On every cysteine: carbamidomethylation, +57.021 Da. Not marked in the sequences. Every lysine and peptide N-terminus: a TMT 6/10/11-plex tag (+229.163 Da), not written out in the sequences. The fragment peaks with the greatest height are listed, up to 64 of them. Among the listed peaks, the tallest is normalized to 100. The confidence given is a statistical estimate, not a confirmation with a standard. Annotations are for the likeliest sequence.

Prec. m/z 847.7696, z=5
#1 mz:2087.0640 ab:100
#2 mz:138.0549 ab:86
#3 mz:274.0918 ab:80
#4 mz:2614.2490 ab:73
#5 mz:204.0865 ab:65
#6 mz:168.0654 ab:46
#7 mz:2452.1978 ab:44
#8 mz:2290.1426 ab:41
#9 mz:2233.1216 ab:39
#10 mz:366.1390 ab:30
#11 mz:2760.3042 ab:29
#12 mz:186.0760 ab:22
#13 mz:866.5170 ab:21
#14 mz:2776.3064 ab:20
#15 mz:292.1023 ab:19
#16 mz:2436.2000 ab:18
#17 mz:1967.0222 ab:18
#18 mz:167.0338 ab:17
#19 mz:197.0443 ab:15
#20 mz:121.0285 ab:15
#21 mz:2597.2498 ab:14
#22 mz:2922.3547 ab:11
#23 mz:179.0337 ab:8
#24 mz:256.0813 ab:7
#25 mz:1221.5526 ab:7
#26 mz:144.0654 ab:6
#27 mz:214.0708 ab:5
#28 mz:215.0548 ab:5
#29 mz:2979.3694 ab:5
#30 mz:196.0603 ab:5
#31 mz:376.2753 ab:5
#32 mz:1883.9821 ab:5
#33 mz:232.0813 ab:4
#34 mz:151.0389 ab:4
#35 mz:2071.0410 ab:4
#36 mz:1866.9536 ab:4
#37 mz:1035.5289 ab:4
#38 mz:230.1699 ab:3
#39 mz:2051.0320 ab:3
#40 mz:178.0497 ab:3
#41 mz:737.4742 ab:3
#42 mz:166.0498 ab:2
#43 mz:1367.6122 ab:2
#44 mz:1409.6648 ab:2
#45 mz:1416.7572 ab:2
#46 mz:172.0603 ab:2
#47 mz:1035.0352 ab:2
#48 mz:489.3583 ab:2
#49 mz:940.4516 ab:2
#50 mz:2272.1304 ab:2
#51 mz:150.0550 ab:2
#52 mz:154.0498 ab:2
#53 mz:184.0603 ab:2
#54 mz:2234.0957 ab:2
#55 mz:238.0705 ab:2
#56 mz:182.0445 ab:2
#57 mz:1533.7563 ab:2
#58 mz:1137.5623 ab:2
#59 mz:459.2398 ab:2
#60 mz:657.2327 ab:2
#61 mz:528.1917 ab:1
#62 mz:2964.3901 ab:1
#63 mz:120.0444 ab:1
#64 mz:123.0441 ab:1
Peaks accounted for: {"376.2753": "y1 +K", "489.3583": "y2 +L", "737.4742": "y4 +TF", "866.5170": "y5 +E", "459.2398": "b2 +ND", "138.0549": "HexNAc fragment oxonium", "144.0654": "HexNAc fragment oxonium", "168.0654": "HexNAc-2H2O oxonium", "186.0760": "HexNAc-H2O oxonium", "204.0865": "HexNAc oxonium", "274.0918": "NeuAc-H2O oxonium", "292.1023": "NeuAc oxonium", "366.1390": "HexHexNAc oxonium", "528.1917": "Hex2HexNAc oxonium", "657.2327": "HexHexNAcNeuAc oxonium", "1883.9821": "Y0", "2087.0640": "Y1", "2233.1216": "Y1+Fuc", "2290.1426": "Y2", "2436.2000": "Y2+Fuc", "2452.1978": "Y3", "2614.2490": "Y4", "2776.3064": "Y5", "230.1699": "cleaved tag"}
Proposed peptide: NDRN(HexNAc4Hex5Fuc1NeuAc2)SSDETFLK, 0.90
Mods: an N-glycan of composition HexNAc4Hex5Fuc1NeuAc2 on N4; Molecular formula: C164[13C]8H278N26[15N]2O93; Theoretical neutral mass: 4233.8094 Da; Bonds covered: 5 of 11; Source protein: Transmembrane glycoprotein NMB (GPNMB, Q14956); Observed mass: 4233.812 Da

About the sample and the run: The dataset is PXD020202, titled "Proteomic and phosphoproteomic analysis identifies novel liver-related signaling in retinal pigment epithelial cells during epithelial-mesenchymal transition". Organism: Homo sapiens. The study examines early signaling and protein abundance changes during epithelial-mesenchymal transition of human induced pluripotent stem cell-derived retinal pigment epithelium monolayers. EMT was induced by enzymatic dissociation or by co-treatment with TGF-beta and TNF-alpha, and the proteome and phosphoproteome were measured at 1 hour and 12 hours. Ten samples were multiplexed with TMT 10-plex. Sample details: strain: hiPSC-derived retinal pigment epithelium (from IMR-90 fibroblast iPSCs); material: cells. The protein sample was treated with trypsin for digestion. The peptides were measured on Q Exactive. Note that fragments of known charge are reported as if singly charged.